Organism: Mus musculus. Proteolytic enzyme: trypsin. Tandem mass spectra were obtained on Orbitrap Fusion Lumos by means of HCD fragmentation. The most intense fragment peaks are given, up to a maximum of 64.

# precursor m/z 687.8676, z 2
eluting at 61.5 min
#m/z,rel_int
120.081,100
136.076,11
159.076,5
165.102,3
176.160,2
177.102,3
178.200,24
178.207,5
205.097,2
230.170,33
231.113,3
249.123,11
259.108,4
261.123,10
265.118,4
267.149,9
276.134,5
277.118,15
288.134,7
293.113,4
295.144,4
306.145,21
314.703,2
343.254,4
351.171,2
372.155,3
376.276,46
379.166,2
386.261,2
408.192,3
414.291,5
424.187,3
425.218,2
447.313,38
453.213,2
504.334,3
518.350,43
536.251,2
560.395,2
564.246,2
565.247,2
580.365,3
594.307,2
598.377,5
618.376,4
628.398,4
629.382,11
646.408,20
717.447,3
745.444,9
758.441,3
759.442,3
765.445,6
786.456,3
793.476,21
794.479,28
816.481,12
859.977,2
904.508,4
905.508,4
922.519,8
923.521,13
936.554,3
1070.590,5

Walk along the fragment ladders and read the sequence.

With a charge of 2+, the precursor at m/z 687.8676 amounts to 1373.721 Da as a neutral molecule.

y series from the C-terminal end, starting value H2O + H+ (19.018):
y1 376.276: +357.258 = K(+229.16)
y2 447.313: +71.037 = A
y3 518.350: +71.037 = A
y4 646.408: +128.058 = Q
y5 793.476: +147.068 = F
y6 922.519: +129.043 = E
Spacing between the final y ion and MH+: 452.21 = a gap, not read here

b ions: N-terminus first, starting mass one proton (1.007):
b2 159.076: +158.069 = tentatively A + S, or G + T, order unknown
b3 306.145: +147.069 = F
b4 453.213: +147.068 = F

These steps get as far as {158.069}FFEFQAAK[TMT6plex], leaving the gaps open.

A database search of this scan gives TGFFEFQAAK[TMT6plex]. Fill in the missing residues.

TG accounts for the 158.069 gap (calc. 158.069).
Whole peptide: calculated 1373.718 Da, measured 1373.721.

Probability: 0.99
Ions assigned: 120.081 = imm F, 159.076 = b2, 177.102 = GF-CO internal, 205.097 = GF internal, 230.170 = whole tag, 249.123 = FE-CO internal, 259.108 = FE-H2O internal, 267.149 = FF-CO internal, 276.134 = FQ internal, 277.118 = FE internal, 288.134 = b3-H2O, 295.144 = FF internal, 306.145 = b3, 376.276 = y1, 424.187 = FFE internal, 425.218 = a4, 447.313 = y2, 453.213 = b4, 518.350 = y3, 564.246 = b5-H2O, 628.398 = y4-H2O, 629.382 = y4-NH3, 646.408 = y4, 793.476 = y5, 904.508 = y6-H2O, 922.519 = y6